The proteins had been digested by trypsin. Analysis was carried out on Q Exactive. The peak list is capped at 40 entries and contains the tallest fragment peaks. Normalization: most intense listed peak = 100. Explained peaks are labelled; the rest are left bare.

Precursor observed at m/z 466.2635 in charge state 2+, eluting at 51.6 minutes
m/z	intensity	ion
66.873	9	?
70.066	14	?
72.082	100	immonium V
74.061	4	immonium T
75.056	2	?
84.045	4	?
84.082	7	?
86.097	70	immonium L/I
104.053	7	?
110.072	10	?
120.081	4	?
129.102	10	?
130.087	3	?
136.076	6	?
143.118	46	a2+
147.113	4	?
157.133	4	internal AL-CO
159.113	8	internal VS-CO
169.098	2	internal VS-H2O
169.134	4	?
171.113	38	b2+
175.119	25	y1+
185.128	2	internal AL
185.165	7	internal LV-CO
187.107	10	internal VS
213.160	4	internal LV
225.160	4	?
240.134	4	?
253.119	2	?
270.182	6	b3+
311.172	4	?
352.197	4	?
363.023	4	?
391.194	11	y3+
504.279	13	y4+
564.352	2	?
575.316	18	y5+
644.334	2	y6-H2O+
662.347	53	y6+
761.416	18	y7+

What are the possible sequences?
- GLVSALTDR	secure

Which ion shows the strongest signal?
The signal at m/z 72.082 is annotated immonium V: the immonium ion of valine.